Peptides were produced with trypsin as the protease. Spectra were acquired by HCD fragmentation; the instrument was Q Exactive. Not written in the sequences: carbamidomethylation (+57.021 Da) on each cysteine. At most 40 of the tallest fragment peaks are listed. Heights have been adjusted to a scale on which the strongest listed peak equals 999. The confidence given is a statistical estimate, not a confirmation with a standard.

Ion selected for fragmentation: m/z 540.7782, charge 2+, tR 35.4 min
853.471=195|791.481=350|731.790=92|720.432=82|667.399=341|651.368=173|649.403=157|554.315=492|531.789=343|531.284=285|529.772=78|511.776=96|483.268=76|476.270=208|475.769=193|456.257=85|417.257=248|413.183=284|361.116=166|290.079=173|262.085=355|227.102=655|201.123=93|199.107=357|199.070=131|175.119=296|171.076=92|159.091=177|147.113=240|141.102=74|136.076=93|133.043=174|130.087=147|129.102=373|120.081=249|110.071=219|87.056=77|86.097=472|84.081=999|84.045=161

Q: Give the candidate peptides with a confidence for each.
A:
#1 CEAAFK[GG]LK | 0.99

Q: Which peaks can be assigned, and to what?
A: 147.113: y1 | 649.403: y4 | 720.432: y5 | 791.481: y6 | 290.079: b2 | 361.116: b3 | 129.102: y1-H2O | 130.087: y1-NH3 | 133.043: a1 | 262.085: a2 | 84.045: immonium E-H2O | 84.081: immonium K-NH3 | 86.097: immonium L/I | 120.081: immonium F

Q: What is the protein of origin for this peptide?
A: Chromodomain-helicase-DNA-binding protein 8 (Chd8, Q09XV5), residues 1782 to 1789.

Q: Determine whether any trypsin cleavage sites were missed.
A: Zero missed sites.

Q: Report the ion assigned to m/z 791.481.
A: m/z 791.481 corresponds to y6, i.e. the last 6 residues (AAFKLK), charge 1+.

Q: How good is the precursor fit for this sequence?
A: The calculated m/z is 540.7790, so the error is -1.4 ppm.